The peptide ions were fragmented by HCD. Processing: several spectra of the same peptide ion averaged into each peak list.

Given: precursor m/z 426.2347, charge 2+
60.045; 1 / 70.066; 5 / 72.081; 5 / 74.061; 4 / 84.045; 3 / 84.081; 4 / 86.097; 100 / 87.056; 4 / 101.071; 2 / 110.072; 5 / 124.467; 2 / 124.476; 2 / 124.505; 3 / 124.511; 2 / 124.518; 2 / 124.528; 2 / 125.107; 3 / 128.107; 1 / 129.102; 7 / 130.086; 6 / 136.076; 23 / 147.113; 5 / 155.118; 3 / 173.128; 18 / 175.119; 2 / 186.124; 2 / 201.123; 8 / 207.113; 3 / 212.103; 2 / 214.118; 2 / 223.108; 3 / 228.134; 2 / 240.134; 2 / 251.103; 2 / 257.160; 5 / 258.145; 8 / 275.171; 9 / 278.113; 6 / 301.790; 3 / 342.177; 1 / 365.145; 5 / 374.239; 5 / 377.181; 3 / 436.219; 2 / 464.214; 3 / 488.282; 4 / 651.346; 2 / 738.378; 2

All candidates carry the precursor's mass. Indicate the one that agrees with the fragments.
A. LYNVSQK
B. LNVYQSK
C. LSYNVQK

Result: C, LSYNVQK.

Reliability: 99%
Peak assignments: [(86.097, "L/I immonium"), (136.076, "Y immonium"), (173.128, "a2+"), (275.171, "y2+"), (201.123, "b2+"), (258.145, "y2-NH3+"), (129.102, "y1-H2O+"), (278.113, "internal-YN"), (130.086, "y1-NH3+"), (365.145, "internal-SYN"), (147.113, "y1+"), (72.081, "V immonium"), (374.239, "y3+"), (257.160, "y2-H2O+"), (488.282, "y4+"), (87.056, "N immonium"), (84.081, "K-NH3 immonium"), (84.045, "Q-NH3 immonium"), (464.214, "internal-SYNV"), (223.108, "internal-SY-CO"), (377.181, "internal-YNV"), (651.346, "y5+"), (186.124, "internal-NV-CO"), (228.134, "internal-VQ"), (101.071, "Q immonium"), (214.118, "internal-NV"), (738.378, "y6+"), (251.103, "internal-SY"), (60.045, "S immonium"), (342.177, "internal-NVQ")]